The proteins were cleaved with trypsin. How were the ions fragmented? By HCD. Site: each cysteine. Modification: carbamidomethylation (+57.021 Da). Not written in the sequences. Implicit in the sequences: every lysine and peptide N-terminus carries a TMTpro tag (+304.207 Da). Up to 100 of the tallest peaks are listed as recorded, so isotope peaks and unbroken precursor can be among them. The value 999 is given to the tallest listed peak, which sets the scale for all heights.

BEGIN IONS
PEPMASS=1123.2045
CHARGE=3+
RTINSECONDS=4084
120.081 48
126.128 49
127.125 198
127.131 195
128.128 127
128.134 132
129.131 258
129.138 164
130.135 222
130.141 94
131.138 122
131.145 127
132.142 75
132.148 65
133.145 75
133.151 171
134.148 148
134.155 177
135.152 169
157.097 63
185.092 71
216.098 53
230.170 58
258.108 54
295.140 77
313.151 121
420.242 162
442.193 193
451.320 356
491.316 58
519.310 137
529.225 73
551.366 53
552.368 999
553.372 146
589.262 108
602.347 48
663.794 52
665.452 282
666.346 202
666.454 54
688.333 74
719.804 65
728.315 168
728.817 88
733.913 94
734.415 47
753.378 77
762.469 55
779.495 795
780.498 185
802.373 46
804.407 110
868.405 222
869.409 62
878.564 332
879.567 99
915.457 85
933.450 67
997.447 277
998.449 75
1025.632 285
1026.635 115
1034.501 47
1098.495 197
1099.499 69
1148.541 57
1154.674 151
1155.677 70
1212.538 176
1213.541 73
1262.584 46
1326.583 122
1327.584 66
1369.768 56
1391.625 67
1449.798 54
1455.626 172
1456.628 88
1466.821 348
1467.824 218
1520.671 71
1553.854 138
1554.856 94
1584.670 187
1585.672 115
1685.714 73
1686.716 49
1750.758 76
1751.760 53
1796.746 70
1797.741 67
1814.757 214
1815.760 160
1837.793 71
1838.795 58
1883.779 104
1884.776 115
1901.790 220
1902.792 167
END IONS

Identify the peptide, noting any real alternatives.
DVM[+15.9949]SDETNNEETESPSQEFVNITK, 0.99

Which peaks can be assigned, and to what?
120.081	Imm-F
126.128	tag reporter
127.125	tag reporter
127.131	tag reporter
128.128	tag reporter
128.134	tag reporter
129.131	tag reporter
129.138	tag reporter
130.135	tag reporter
130.141	tag reporter
131.138	tag reporter
131.145	tag reporter
132.142	tag reporter
132.148	tag reporter
133.145	tag reporter
133.151	tag reporter
134.148	tag reporter
134.155	tag reporter
135.152	tag reporter
157.097	internal SP-CO
185.092	internal SP
216.098	internal TN
258.108	internal QE
295.140	internal PSQ-H2O
313.151	internal PSQ
420.242	b1
442.193	internal PSQE
451.320	y1
491.316	a2
519.310	b2
552.368	y2
553.372	y2 M+1
589.262	internal PSQEF
602.347	b3-CH4SO
665.452	y3
666.346	b3
666.454	y3 M+1
688.333	internal PSQEFV
733.913	y10++
734.415	y10++ M+1
753.378	b4
762.469	y4-NH3
779.495	y4
780.498	y4 M+1
804.407	b5-CH4SO
868.405	b5
869.409	b5 M+1
878.564	y5
879.567	y5 M+1
933.450	b6-CH4SO
997.447	b6
998.449	b6 M+1
1025.632	y6
1026.635	y6 M+1
1034.501	b7-CH4SO
1098.495	b7
1099.499	b7 M+1
1148.541	b8-CH4SO
1154.674	y7
1155.677	y7 M+1
1212.538	b8
1213.541	b8 M+1
1262.584	b9-CH4SO
1326.583	b9
1327.584	b9 M+1
1369.768	y9
1391.625	b10-CH4SO
1449.798	y10-NH3
1455.626	b10
1456.628	b10 M+1
1466.821	y10
1467.824	y10 M+1
1520.671	b11-CH4SO
1553.854	y11
1554.856	y11 M+1
1584.670	b11
1585.672	b11 M+1
1685.714	b12
1686.716	b12 M+1
1750.758	b13-CH4SO
1751.760	b13-CH4SO M+1
1796.746	b13-H2O
1797.741	b13-H2O M+1
1814.757	b13
1815.760	b13 M+1
1837.793	b14-CH4SO
1838.795	b14-CH4SO M+1
1883.779	b14-H2O
1884.776	b14-H2O M+1
1901.790	b14
1902.792	b14 M+1

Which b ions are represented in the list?
b1, b2, b3, b4, b5, b6, b7, b8, b9, b10, b11, b12, b13 and b14.

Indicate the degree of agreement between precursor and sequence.
The calculated m/z comes out at 1123.2042, for an error of +0.3 ppm.

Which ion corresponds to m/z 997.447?
m/z 997.447 corresponds to b6, i.e. the first 6 residues (DVMSDE), charge 1+.

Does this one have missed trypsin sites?
It has none.